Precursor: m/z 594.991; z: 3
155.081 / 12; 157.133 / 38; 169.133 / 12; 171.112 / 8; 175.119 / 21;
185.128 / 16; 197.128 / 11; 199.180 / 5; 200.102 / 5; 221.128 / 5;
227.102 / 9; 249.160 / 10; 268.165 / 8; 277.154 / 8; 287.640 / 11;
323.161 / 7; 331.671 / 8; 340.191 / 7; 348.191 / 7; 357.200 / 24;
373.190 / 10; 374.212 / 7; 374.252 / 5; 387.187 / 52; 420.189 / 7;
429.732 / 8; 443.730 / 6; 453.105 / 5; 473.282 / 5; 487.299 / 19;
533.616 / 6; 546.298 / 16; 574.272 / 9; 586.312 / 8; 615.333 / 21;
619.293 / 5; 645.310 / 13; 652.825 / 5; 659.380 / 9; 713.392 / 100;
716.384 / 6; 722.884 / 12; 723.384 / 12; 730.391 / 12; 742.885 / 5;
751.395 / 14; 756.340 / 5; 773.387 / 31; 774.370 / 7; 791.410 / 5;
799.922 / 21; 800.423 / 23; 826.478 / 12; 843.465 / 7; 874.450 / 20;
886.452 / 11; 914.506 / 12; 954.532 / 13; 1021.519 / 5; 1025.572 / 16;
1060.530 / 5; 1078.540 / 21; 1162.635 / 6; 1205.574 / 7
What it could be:
  AIPGPANHAQIPELAQR (confidence 99%)
Theoretical neutral mass: 1781.9537 Da
Matched intensity: 51%
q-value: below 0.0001
Organism: Ruegeria pomeroyi
Neutral mass: 1781.951 Da
Stretches of unproven order: A1-I2, P5-N7, P12-E13, A15-Q16
What each peak is:
155.081 / 12 = int(PG); 157.133 / 38 = a2+; 169.133 / 12 = unassigned; 171.112 / 8 = unassigned; 175.119 / 21 = y1+;
185.128 / 16 = b2+; 197.128 / 11 = unassigned; 199.180 / 5 = unassigned; 200.102 / 5 = int(AQ); 221.128 / 5 = unassigned;
227.102 / 9 = int(PE); 249.160 / 10 = unassigned; 268.165 / 8 = int(IPG); 277.154 / 8 = unassigned; 287.640 / 11 = unassigned;
323.161 / 7 = unassigned; 331.671 / 8 = unassigned; 340.191 / 7 = unassigned; 348.191 / 7 = y6-H2O++; 357.200 / 24 = y6++;
373.190 / 10 = unassigned; 374.212 / 7 = y3+; 374.252 / 5 = unassigned; 387.187 / 52 = unassigned; 420.189 / 7 = unassigned;
429.732 / 8 = unassigned; 443.730 / 6 = unassigned; 453.105 / 5 = unassigned; 473.282 / 5 = unassigned; 487.299 / 19 = y4+;
533.616 / 6 = y15+++; 546.298 / 16 = unassigned; 574.272 / 9 = int(PGPANH); 586.312 / 8 = unassigned; 615.333 / 21 = unassigned;
619.293 / 5 = int(PANHAQ); 645.310 / 13 = unassigned; 652.825 / 5 = unassigned; 659.380 / 9 = unassigned; 713.392 / 100 = y6+;
716.384 / 6 = unassigned; 722.884 / 12 = y13++; 723.384 / 12 = y13++ iso1; 730.391 / 12 = unassigned; 742.885 / 5 = y14-NH3++;
751.395 / 14 = y14++; 756.340 / 5 = unassigned; 773.387 / 31 = unassigned; 774.370 / 7 = unassigned; 791.410 / 5 = y15-NH3++;
799.922 / 21 = y15++; 800.423 / 23 = y15++ iso1; 826.478 / 12 = y7+; 843.465 / 7 = unassigned; 874.450 / 20 = unassigned;
886.452 / 11 = unassigned; 914.506 / 12 = unassigned; 954.532 / 13 = y8+; 1021.519 / 5 = unassigned; 1025.572 / 16 = y9+;
1060.530 / 5 = unassigned; 1078.540 / 21 = unassigned; 1162.635 / 6 = y10+; 1205.574 / 7 = unassigned

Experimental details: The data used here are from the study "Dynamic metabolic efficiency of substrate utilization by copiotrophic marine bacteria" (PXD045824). The study's record names Alteromonas macleodii and Ruegeria pomeroyi DSS-3. Experimental condition: strain: DSS-3; material: cells; medium: acetate. The protease here was trypsin. The instrument was Orbitrap Fusion.